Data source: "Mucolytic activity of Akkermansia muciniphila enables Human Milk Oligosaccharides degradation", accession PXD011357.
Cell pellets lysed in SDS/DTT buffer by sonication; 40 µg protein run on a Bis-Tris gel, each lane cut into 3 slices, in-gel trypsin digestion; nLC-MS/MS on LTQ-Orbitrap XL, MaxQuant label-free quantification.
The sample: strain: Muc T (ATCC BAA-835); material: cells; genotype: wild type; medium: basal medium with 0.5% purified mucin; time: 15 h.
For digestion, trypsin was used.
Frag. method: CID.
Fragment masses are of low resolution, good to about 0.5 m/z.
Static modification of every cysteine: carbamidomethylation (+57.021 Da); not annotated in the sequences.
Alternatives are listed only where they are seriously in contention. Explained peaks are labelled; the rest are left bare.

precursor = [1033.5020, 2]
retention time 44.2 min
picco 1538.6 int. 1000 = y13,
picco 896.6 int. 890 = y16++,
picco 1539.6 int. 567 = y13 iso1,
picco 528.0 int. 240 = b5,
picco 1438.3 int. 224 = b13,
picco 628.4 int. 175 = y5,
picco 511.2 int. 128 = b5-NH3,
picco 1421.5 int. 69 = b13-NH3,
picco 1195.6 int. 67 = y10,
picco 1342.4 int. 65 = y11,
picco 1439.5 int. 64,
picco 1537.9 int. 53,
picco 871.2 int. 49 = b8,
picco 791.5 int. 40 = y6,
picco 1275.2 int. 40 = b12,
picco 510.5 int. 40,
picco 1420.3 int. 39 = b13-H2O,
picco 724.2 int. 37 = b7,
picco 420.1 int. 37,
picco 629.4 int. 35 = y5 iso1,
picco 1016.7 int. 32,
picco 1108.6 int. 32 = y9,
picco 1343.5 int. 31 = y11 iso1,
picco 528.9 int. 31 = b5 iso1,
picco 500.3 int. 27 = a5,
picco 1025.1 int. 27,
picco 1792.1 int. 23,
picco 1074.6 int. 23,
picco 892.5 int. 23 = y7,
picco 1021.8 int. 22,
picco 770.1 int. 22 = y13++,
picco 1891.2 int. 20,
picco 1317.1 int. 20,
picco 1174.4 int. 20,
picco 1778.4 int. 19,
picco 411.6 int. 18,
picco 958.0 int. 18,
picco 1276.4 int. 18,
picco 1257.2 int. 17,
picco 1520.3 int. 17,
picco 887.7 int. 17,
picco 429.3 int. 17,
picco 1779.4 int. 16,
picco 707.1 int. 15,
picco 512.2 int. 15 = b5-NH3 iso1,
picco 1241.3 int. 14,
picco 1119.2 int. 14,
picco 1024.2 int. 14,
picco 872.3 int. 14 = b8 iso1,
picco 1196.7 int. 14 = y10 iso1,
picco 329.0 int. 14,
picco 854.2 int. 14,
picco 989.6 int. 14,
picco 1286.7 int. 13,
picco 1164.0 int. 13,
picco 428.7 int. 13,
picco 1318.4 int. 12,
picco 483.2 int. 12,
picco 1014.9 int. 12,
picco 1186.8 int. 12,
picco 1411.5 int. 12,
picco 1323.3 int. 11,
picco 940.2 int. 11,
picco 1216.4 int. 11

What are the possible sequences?
#1 CNPGVPVFSSETYPGWLR: 90%

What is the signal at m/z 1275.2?
The signal at m/z 1275.2 is annotated b12: the first 12 residues (CNPGVPVFSSET), charge 1+.

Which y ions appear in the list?
y5, y6, y7, y9, y10, y11, y13 and y16.

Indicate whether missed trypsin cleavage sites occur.
No.